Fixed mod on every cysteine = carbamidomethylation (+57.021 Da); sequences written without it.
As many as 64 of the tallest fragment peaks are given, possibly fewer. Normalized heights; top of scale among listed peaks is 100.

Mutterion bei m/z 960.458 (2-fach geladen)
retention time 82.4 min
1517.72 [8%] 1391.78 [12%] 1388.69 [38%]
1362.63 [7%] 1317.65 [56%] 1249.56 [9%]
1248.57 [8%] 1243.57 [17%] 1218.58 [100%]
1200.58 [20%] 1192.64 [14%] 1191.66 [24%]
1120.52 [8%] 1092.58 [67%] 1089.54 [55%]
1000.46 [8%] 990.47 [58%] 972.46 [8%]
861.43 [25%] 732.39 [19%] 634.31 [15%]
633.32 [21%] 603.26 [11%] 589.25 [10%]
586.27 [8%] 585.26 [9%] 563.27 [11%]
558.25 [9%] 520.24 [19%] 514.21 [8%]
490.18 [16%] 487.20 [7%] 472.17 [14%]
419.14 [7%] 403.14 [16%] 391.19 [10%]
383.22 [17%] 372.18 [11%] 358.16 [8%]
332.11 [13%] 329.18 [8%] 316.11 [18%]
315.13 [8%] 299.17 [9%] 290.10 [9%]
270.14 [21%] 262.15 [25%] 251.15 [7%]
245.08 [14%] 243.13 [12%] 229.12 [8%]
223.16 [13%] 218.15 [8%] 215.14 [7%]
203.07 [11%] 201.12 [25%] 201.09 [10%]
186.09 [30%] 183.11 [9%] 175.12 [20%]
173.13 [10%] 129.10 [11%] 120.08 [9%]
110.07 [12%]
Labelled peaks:
mz,ion
175.12,y1
262.15,y2
391.19,y3
520.24,y4
633.32,y5
732.39,y6
861.43,y7
990.47,y8
1089.54,y9
1218.58,y10
1317.65,y11
1388.69,y12
1517.72,y13
201.12,b2
603.26,b6
972.46,y8-H2O
1200.58,y10-H2O
183.11,b2-H2O
270.14,b3-H2O
514.21,b5-H2O
585.26,b6-H2O
173.13,a2
201.09,int EA
203.07,int SD
215.14,int IE-CO
229.12,int VE
243.13,int IE
245.08,int DE
290.10,int SSD
316.11,int DEA
332.11,int SDE
358.16,int EVE
372.18,int IEE
419.14,int SSDE
487.20,int EVEE
Leading candidate: LSSDEAVEVEEVIEESR [99%]
Molecular formula: C79H130N20O35; Monoisotopic mass: 1918.9007 Da; Matched intensity: 64%; Order not fixed by the main ion series: L1-S2, S3-D4

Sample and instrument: The sample was prepared from Homo sapiens. Experimental condition: material: kidney tissue; method: LC-MS/MS, Q Exactive HF. Fragmentation was done with HCD.